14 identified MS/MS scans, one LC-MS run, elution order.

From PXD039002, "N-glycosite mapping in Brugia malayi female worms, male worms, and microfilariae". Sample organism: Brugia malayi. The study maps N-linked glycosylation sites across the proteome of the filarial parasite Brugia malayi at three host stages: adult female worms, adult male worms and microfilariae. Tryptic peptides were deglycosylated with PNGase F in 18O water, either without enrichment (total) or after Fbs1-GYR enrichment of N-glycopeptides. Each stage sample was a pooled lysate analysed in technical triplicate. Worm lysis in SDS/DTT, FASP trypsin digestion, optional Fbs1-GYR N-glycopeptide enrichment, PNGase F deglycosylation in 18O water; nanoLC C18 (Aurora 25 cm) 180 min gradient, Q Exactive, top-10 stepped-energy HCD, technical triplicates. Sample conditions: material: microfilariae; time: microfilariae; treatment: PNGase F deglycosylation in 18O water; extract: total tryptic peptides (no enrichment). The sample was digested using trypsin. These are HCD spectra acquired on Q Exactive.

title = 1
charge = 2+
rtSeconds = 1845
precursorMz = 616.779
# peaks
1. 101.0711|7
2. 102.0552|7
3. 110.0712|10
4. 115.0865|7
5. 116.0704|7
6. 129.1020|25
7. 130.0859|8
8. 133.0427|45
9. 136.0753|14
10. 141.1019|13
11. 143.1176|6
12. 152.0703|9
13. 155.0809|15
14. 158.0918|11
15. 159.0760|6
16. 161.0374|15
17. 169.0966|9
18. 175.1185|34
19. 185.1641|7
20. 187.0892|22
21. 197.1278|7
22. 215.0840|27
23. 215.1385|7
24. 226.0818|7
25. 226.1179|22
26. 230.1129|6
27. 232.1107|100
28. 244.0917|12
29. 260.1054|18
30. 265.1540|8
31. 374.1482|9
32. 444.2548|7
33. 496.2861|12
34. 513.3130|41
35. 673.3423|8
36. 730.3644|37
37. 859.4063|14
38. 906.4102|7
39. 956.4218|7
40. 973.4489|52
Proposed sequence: C(cam)VNEGC(cam)PGALR
P(correct): 99%
Modified residues: carbamidomethylation on C1 and carbamidomethylation on C6
Calculated mass: 1231.5438 Da
Taxon: Brugia malayi
Interpreted peaks:
mz,ion
102.0552,Imm-E
133.0427,a1+
155.0809,int. PG
158.0918,y1-NH3+
175.1185,y1+
226.0818,int. NE-H2O
226.1179,int. PGA
232.1107,a2+
244.0917,int. NE
260.1054,b2+
374.1482,b3+
496.2861,y5-NH3+
513.3130,y5+
673.3423,y6+
730.3644,y7+
859.4063,y8+
956.4218,y9-NH3+
973.4489,y9+

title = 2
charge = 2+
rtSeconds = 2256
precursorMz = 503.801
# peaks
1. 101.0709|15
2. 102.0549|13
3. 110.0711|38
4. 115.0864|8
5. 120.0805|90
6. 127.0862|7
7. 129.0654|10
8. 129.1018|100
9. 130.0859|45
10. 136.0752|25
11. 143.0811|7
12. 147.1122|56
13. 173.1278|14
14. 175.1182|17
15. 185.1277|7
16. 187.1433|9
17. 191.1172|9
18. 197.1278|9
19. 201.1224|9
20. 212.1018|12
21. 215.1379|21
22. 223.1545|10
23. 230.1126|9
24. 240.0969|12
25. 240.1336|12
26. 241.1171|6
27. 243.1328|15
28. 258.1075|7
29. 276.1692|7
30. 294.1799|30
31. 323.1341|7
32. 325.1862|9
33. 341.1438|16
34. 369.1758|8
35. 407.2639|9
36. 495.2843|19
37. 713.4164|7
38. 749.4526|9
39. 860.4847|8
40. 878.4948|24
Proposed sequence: KEQTLLFK
P(correct): 99%
Modified residues: none
Calculated mass: 1005.5859 Da
Taxon: Brugia malayi
Interpreted peaks:
mz,ion
101.0709,Imm-Q
102.0549,Imm-E
120.0805,Imm-F
129.1018,y1-H2O+
130.0859,y1-NH3+
147.1122,y1+
187.1433,int. TL-CO
197.1278,int. TL-H2O
212.1018,int. QT-H2O
215.1379,int. TL
230.1126,int. QT
240.0969,int. EQ-H2O
240.1336,b2-H2O+
241.1171,b2-NH3+
258.1075,int. EQ
276.1692,y2-H2O+
294.1799,y2+
369.1758,b3-NH3+
407.2639,y3+
495.2843,precursor-NH3++
713.4164,b6+
749.4526,y6+
860.4847,b7+
878.4948,y7+

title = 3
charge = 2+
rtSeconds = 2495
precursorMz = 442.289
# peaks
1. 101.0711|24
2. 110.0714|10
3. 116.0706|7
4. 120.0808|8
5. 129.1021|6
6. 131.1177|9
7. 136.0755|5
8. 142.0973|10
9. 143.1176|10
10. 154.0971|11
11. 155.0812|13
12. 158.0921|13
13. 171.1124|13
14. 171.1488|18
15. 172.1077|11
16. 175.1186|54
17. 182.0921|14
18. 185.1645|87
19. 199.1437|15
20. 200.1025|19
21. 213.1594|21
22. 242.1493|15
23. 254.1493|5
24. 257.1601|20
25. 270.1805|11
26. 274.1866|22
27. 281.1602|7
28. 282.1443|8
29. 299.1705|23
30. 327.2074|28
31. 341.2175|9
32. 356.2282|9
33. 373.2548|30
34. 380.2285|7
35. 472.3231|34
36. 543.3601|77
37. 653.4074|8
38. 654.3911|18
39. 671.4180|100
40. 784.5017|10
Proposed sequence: VLQAVVVR
P(correct): 99%
Modified residues: none
Calculated mass: 882.5651 Da
Interpreted peaks:
mz,ion
101.0711,Imm-Q
143.1176,int. AV-CO
158.0921,y1-NH3+
171.1124,int. AV
171.1488,int. VV-CO
172.1077,int. QA-CO
175.1186,y1+
185.1645,a2+
199.1437,int. VV
200.1025,int. QA
213.1594,b2+
242.1493,int. LQ
257.1601,y2-NH3+
270.1805,int. AVV
274.1866,y2+
299.1705,int. QAV
341.2175,b3+
356.2282,y3-NH3+
373.2548,y3+
472.3231,y4+
543.3601,y5+
654.3911,y6-NH3+
671.4180,y6+
784.5017,y7+

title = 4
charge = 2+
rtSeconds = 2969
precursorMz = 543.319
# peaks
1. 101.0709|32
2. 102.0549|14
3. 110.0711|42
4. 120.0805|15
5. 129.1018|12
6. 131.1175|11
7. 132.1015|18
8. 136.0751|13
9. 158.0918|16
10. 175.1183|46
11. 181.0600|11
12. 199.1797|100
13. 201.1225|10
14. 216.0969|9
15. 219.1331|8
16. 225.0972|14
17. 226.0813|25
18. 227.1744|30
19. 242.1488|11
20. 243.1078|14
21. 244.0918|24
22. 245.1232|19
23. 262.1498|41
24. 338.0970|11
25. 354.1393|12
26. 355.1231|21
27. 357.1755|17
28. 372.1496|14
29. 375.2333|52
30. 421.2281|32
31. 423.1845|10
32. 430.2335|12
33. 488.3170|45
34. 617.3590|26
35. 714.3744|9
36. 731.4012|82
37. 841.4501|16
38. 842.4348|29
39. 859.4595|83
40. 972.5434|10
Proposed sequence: LLQNEIISR
P(correct): 99%
Modified residues: none
Calculated mass: 1084.6241 Da
Taxon: Brugia malayi
Interpreted peaks:
mz,ion
101.0709,Imm-Q
102.0549,Imm-E
158.0918,y1-NH3+
175.1183,y1+
199.1797,a2+
201.1225,int. IS
216.0969,int. NE-CO
226.0813,int. NE-H2O
227.1744,b2+
242.1488,int. LQ
243.1078,int. QN
244.0918,int. NE
245.1232,y2-NH3+
262.1498,y2+
354.1393,int. QNE-H2O
357.1755,int. NEI
372.1496,int. QNE
375.2333,y3+
421.2281,y7-H2O++
430.2335,y7++
488.3170,y4+
617.3590,y5+
714.3744,y6-NH3+
731.4012,y6+
841.4501,y7-H2O+
842.4348,y7-NH3+
859.4595,y7+
972.5434,y8+

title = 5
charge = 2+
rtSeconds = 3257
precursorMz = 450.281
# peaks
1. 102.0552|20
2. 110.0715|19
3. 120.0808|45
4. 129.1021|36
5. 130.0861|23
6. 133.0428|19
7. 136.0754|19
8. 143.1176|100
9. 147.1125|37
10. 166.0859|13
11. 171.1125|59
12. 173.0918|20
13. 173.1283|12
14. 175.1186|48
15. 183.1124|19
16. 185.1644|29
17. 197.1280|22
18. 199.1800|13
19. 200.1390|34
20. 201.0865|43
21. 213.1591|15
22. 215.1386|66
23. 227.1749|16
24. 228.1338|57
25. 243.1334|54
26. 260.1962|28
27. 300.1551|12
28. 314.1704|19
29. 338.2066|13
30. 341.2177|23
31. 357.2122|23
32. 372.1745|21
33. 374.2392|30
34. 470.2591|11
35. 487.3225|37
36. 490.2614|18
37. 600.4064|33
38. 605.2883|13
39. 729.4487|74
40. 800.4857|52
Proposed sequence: VAEILNIK
P(correct): 99%
Modified residues: none
Calculated mass: 898.5488 Da
Taxon: Brugia malayi
Interpreted peaks:
mz,ion
102.0552,Imm-E
129.1021,y1-H2O+
130.0861,y1-NH3+
143.1176,a2+
147.1125,y1+
171.1125,b2+
173.0918,int. AE-CO
199.1800,int. IL-CO
200.1390,int. LN-CO
201.0865,int. AE
215.1386,int. EI-CO
227.1749,int. IL
228.1338,int. LN
243.1334,int. EI
260.1962,y2+
300.1551,b3+
314.1704,int. AEI
341.2177,int. ILN
357.2122,y3-NH3+
374.2392,y3+
470.2591,int. EILN
487.3225,y4+
600.4064,y5+
729.4487,y6+
800.4857,y7+

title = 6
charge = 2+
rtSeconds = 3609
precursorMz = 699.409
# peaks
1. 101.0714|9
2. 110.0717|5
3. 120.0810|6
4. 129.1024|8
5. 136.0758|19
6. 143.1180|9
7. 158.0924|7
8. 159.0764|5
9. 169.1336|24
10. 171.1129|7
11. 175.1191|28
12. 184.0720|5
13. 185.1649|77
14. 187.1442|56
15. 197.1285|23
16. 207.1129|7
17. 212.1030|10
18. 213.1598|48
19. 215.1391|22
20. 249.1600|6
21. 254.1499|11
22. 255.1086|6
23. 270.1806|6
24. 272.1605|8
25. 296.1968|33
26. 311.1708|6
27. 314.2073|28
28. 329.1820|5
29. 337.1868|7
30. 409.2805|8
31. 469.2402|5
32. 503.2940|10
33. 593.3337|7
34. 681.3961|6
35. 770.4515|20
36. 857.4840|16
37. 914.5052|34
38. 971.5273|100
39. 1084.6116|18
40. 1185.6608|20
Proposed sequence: VITLGGSAPVGTAVR
P(correct): 99%
Modified residues: none
Calculated mass: 1396.8038 Da
Taxon: Brugia malayi
Interpreted peaks:
mz,ion
143.1180,int. LG-CO
158.0924,y1-NH3+
159.0764,int. SA
169.1336,int. PV-CO
171.1129,int. LG
175.1191,y1+
185.1649,a2+
187.1442,int. IT-CO
197.1285,int. PV
213.1598,b2+
215.1391,int. IT
254.1499,int. PVG
272.1605,int. TLG
296.1968,b3-H2O+
314.2073,b3+
329.1820,int. TLGG
409.2805,b4-H2O+
503.2940,y5+
593.3337,y13++
681.3961,b8-H2O+
770.4515,y8+
857.4840,y9+
914.5052,y10+
971.5273,y11+
1084.6116,y12+
1185.6608,y13+

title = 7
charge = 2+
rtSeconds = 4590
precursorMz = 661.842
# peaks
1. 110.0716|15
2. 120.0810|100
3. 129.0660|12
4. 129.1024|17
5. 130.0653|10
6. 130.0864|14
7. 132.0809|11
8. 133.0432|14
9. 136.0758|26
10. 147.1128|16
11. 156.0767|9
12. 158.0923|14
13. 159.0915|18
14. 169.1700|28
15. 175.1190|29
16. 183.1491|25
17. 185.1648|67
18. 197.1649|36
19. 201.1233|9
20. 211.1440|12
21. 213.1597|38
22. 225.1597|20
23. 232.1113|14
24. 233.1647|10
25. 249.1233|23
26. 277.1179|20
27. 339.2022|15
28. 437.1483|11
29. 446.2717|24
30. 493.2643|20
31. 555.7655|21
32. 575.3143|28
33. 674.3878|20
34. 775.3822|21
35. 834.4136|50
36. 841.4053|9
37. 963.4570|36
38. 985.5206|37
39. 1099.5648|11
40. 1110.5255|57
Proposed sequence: VLFEC(cam)VETGLR
P(correct): 99%
Modified residues: carbamidomethylation on C5
Calculated mass: 1321.6700 Da
Taxon: Brugia malayi
Interpreted peaks:
mz,ion
120.0810,Imm-F
133.0432,Imm-C(cam)
158.0923,y1-NH3+
175.1190,y1+
185.1648,a2+
213.1597,b2+
249.1233,int. FE-CO
277.1179,int. FE
437.1483,int. FEC(cam)
446.2717,y4+
555.7655,y9++
575.3143,y5+
674.3878,y6+
834.4136,y7+
963.4570,y8+
1110.5255,y9+

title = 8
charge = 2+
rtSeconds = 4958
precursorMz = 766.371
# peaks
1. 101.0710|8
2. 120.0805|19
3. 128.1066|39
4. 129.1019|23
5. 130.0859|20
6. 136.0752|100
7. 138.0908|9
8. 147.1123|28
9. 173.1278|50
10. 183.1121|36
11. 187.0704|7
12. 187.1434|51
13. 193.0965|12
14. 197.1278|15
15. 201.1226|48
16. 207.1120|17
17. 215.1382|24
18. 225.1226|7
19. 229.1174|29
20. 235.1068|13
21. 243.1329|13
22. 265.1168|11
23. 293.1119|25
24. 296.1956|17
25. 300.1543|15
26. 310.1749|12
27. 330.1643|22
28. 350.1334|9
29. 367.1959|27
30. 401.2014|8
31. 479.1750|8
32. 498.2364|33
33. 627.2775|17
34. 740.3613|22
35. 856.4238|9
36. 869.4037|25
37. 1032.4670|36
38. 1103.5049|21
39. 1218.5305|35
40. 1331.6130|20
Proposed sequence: VTLDAYELEMGYK
P(correct): 99%
Modified residues: none
Calculated mass: 1530.7276 Da
Interpreted peaks:
mz,ion
129.1019,y1-H2O+
130.0859,y1-NH3+
136.0752,Imm-Y
147.1123,y1+
173.1278,a2+
183.1121,b2-H2O+
187.0704,int. DA
187.1434,int. TL-CO
197.1278,int. TL-H2O
201.1226,b2+
207.1120,int. AY-CO
215.1382,int. TL
225.1226,int. EL-H2O
229.1174,int. LD
235.1068,int. AY
243.1329,int. EL
265.1168,int. YE-CO
293.1119,int. YE
296.1956,b3-H2O+
300.1543,int. LDA
310.1749,y2+
330.1643,int. TLD
350.1334,int. DAY
367.1959,y3+
401.2014,int. TLDA
479.1750,int. DAYE
498.2364,y4+
627.2775,y5+
740.3613,y6+
869.4037,y7+
1032.4670,y8+
1103.5049,y9+
1218.5305,y10+
1331.6130,y11+

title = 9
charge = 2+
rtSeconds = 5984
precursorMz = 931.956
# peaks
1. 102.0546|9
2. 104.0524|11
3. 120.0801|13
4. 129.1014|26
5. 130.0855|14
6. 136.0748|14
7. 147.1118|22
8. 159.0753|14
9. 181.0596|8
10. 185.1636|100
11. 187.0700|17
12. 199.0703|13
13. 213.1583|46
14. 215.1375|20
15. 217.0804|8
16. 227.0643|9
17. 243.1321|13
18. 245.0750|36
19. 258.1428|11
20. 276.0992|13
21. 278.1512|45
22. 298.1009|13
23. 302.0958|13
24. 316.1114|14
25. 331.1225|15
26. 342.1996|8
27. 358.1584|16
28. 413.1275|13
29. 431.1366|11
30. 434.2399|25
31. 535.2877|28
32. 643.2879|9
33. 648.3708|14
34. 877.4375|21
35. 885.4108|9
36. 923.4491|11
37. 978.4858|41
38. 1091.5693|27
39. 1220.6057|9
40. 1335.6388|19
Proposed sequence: VLEDADELTNDLTGVMK
P(correct): 99%
Modified residues: none
Calculated mass: 1861.8979 Da
Interpreted peaks:
mz,ion
102.0546,Imm-E
104.0524,Imm-M
129.1014,y1-H2O+
130.0855,y1-NH3+
147.1118,y1+
159.0753,int. TG
185.1636,a2+
187.0700,int. DA
213.1583,b2+
215.1375,int. LT
217.0804,int. ED-CO
227.0643,int. ED-H2O
243.1321,int. LE
245.0750,int. ED
258.1428,int. TGV
278.1512,y2+
298.1009,int. EDA-H2O
302.0958,int. DAD
316.1114,int. EDA
331.1225,int. TND
342.1996,b3+
358.1584,int. LED
431.1366,int. EDAD
434.2399,y4+
535.2877,y5+
643.2879,b6+
648.3708,y6+
877.4375,y8+
885.4108,b8+
978.4858,y9+
1091.5693,y10+
1220.6057,y11+
1335.6388,y12+

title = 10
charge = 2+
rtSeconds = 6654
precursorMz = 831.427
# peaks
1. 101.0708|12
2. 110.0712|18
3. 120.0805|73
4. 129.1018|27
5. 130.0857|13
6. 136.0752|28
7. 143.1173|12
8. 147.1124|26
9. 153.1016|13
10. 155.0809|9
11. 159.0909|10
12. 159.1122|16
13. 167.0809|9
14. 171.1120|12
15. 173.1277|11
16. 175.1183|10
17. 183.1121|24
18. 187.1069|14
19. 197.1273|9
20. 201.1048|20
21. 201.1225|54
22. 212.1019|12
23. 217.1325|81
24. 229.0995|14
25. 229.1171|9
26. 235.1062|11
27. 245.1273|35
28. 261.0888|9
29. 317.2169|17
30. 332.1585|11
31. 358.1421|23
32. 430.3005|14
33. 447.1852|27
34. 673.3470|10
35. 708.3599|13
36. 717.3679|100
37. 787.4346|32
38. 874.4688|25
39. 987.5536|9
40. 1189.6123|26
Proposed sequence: EVPFSDLSPMEIGIK
P(correct): 99%
Modified residues: none
Calculated mass: 1660.8382 Da
Taxon: Brugia malayi
Interpreted peaks:
mz,ion
120.0805,Imm-F
129.1018,y1-H2O+
130.0857,y1-NH3+
143.1173,int. IG-CO
147.1124,y1+
171.1120,int. IG
197.1273,int. VP
201.1048,int. PM-CO
201.1225,a2+
217.1325,int. PF-CO
229.0995,int. PM
229.1171,b2+
235.1062,int. FS
245.1273,int. PF
261.0888,int. ME
317.2169,y3+
332.1585,int. PFS
358.1421,int. PME
430.3005,y4+
447.1852,int. PFSD
708.3599,y13-H2O++
717.3679,y13++
787.4346,y7+
874.4688,y8+
987.5536,y9+
1189.6123,y11+

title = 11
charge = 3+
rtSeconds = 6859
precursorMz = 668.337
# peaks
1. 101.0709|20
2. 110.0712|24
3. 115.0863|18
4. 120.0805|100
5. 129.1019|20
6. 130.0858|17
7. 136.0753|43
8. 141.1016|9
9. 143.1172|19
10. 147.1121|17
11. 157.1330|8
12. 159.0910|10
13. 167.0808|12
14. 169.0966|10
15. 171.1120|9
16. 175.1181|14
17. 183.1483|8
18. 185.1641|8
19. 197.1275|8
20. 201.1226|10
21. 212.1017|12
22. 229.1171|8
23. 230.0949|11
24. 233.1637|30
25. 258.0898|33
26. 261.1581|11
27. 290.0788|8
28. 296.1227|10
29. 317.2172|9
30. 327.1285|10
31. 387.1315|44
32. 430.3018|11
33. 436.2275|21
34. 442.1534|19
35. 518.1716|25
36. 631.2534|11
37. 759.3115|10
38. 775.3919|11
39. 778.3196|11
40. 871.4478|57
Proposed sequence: FIPC(cam)EMIQLPNDDIGLK
P(correct): 90%
Modified residues: carbamidomethylation on C4
Calculated mass: 2001.9904 Da
Taxon: Brugia malayi
Interpreted peaks:
mz,ion
101.0709,Imm-Q
120.0805,Imm-F
129.1019,y1-H2O+
130.0858,y1-NH3+
147.1121,y1+
233.1637,a2+
261.1581,b2+
317.2172,y3+
327.1285,int. PND
387.1315,int. PC(cam)E
430.3018,y4+
436.2275,y8++
442.1534,int. PNDD
518.1716,int. PC(cam)EM
631.2534,int. PC(cam)EMI
759.3115,int. PC(cam)EMIQ
778.3196,b6+
871.4478,y8+

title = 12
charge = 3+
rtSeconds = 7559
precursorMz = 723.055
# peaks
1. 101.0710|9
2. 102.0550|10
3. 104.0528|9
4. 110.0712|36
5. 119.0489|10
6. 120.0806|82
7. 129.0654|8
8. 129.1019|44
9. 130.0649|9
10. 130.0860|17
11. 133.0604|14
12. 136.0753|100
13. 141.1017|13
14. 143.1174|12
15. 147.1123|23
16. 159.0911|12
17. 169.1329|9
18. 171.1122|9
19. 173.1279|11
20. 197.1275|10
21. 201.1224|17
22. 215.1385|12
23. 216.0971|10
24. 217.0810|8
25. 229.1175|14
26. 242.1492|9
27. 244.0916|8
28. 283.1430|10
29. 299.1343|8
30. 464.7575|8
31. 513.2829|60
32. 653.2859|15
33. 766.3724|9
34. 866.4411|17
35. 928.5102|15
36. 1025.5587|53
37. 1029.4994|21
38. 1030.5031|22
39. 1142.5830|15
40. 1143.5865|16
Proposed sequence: KYGLADAFYLPPSNEQILK
P(correct): 90%
Modified residues: none
Calculated mass: 2166.1361 Da
Interpreted peaks:
mz,ion
101.0710,Imm-Q
102.0550,Imm-E
120.0806,Imm-F
129.1019,y1-H2O+
130.0860,y1-NH3+
136.0753,Imm-Y
143.1174,int. GL-CO
147.1123,y1+
171.1122,int. GL
216.0971,int. NE-CO
242.1492,int. QI
244.0916,int. NE
299.1343,int. PSN
464.7575,y8++
513.2829,y9++
653.2859,int. PPSNEQ
866.4411,b8+
928.5102,y8+
1025.5587,y9+
1029.4994,b9+
1030.5031,b9+ isotope
1142.5830,b10+
1143.5865,b10+ isotope

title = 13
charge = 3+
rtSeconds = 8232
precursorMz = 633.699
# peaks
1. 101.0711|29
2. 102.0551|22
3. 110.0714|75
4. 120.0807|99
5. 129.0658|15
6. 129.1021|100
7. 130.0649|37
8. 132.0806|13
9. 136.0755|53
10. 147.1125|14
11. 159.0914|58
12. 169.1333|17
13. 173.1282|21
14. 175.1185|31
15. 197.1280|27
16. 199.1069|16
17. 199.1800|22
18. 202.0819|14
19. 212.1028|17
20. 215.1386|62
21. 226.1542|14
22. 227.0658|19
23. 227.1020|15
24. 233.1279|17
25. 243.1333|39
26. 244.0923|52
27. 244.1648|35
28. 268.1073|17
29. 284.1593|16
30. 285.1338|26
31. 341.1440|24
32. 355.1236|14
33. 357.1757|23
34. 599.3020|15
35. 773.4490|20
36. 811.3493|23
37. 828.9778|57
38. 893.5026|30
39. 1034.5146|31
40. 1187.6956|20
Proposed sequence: IEDQLITSLLNSSLKPK
P(correct): 90%
Modified residues: none
Calculated mass: 1898.0724 Da
Taxon: Brugia malayi
Interpreted peaks:
mz,ion
101.0711,Imm-Q
102.0551,Imm-E
129.1021,y1-H2O+
147.1125,y1+
215.1386,a2+
226.1542,y2-H2O+
243.1333,b2+
244.1648,y2+
357.1757,int. DQL
599.3020,b5+
773.4490,y7+
828.9778,y15++
893.5026,y16++
1187.6956,y11+

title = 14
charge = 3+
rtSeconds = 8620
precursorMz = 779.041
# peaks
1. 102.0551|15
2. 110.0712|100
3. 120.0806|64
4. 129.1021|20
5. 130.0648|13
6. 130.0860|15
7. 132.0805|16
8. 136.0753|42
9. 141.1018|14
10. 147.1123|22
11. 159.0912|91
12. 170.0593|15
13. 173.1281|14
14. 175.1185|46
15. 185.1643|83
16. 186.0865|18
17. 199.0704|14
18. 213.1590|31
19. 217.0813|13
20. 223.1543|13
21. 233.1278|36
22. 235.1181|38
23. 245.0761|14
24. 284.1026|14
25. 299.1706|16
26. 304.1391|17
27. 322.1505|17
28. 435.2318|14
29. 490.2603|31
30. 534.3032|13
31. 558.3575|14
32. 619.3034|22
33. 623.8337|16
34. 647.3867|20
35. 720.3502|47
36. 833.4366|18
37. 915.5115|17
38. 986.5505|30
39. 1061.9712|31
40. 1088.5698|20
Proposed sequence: VLWNFDHTLSEC(cam)LTESIDR
P(correct): 90%
Modified residues: carbamidomethylation on C12
Calculated mass: 2334.0950 Da
Taxon: Brugia malayi
Interpreted peaks:
mz,ion
102.0551,Imm-E
110.0712,Imm-H
120.0806,Imm-F
159.0912,Imm-W
175.1185,y1+
185.1643,a2+
199.0704,int. SE-H2O
213.1590,b2+
217.0813,int. SE
490.2603,y4+
619.3034,y5+
720.3502,y6+
833.4366,y7+
1061.9712,y17++
Another precursor seems to contribute: VISPHIPTENPYADEIANLLK, 3+, precursor 778.75. Ions: y1+ 147.1123, b5+ 534.3032, y5+ 558.3575, b6+ 647.3867, y8+ 915.5115, y9+ 986.5505, b10+ 1088.5698